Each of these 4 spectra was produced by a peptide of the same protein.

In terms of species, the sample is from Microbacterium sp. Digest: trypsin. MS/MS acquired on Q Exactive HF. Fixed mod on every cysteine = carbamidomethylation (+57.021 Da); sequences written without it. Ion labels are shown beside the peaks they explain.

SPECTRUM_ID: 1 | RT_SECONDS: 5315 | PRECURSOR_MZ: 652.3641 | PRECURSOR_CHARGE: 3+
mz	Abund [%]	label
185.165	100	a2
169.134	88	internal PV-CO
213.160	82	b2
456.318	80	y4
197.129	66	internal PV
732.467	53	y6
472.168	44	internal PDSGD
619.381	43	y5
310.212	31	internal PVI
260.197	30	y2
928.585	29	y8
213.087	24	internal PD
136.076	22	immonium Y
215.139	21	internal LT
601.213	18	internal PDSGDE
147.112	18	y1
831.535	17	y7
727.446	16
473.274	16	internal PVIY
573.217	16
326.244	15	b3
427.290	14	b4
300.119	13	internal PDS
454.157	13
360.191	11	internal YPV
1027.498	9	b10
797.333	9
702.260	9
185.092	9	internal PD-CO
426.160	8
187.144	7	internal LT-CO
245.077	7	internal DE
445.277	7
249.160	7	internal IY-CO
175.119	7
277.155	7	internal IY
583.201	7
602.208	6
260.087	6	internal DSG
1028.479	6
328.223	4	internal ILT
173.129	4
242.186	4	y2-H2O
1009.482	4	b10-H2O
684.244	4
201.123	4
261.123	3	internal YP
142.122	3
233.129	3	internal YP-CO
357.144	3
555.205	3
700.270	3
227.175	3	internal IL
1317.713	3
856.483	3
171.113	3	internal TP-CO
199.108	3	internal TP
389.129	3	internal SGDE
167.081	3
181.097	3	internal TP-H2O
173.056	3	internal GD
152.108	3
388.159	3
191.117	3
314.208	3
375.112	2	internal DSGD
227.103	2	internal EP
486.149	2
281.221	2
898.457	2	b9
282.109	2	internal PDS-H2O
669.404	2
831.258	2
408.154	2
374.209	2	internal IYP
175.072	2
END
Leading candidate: VILTPDSGDEPVIYPVLK (near certain)

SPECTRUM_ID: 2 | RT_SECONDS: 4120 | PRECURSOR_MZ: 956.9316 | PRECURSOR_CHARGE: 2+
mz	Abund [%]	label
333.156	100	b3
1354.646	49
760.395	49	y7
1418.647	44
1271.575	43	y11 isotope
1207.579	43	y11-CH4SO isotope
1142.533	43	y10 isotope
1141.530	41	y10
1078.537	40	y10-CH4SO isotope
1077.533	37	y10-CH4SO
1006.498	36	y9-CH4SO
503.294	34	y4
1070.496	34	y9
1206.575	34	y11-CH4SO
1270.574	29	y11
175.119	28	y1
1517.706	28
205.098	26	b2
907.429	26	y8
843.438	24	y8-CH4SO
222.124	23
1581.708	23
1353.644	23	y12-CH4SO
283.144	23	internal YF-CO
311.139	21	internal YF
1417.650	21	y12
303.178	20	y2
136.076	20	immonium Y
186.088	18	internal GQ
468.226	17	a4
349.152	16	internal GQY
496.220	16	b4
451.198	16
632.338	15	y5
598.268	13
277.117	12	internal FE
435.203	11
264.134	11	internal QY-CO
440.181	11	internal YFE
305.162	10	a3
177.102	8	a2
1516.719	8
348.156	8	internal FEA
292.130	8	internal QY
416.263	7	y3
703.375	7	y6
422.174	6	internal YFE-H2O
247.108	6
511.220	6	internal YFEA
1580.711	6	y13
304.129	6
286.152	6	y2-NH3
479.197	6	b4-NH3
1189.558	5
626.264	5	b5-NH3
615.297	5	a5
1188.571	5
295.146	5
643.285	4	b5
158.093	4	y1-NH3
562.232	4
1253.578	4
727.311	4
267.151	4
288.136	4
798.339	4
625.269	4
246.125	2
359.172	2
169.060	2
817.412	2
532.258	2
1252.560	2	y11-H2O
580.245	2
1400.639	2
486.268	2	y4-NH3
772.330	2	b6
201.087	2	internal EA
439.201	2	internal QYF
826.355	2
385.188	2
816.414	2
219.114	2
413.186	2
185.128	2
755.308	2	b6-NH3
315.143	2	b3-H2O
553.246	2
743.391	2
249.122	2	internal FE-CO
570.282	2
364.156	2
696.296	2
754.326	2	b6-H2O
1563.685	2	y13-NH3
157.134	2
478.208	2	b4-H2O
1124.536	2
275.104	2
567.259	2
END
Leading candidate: FGQYFEAYM[Oxidation]GAESIQR (near certain)

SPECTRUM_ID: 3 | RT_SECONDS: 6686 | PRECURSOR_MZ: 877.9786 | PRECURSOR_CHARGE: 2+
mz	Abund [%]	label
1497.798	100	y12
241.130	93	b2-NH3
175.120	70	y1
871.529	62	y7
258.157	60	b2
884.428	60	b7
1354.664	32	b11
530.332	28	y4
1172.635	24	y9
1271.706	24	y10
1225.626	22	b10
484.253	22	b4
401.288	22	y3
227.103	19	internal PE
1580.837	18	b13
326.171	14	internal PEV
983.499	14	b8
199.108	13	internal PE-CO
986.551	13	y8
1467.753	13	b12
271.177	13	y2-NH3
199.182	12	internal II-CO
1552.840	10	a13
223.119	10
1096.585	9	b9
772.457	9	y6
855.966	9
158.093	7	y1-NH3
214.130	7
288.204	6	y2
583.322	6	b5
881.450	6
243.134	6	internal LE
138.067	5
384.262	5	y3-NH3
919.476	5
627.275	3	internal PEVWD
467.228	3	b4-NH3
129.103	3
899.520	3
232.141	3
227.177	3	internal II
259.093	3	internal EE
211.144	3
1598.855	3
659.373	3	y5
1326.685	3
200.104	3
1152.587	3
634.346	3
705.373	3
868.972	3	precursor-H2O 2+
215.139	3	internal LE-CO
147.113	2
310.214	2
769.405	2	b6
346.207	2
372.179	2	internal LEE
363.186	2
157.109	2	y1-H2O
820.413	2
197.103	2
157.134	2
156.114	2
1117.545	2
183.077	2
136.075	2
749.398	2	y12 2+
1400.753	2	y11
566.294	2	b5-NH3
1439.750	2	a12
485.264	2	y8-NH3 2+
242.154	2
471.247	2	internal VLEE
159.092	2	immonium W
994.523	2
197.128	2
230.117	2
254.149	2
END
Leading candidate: TRPEVWDVLEEIIR (near certain)

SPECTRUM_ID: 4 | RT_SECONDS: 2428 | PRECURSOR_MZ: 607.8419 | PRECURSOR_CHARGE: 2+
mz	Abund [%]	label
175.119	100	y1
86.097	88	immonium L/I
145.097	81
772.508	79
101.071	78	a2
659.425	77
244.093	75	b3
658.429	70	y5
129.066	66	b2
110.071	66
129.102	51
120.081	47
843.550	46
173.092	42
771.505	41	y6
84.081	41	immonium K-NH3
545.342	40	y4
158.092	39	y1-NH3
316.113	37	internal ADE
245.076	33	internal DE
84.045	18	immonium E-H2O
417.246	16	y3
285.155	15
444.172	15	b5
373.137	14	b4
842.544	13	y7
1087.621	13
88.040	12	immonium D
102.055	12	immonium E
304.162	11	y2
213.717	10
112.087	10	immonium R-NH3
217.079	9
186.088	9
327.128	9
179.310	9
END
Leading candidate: GADEAILKLER (near certain)

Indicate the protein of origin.
DNA-directed RNA polymerase subunit beta' (rpoC, A0AAJ5VCT3, Microbacterium maritypicum).

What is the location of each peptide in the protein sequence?
GADEAILKLER (211-221), FGQYFEAYMGAESIQR (248-263), TRPEVWDVLEEIIR (479-492), VILTPDSGDEPVIYPVLK (1049-1066).

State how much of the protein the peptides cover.
59/1291 residues (5%).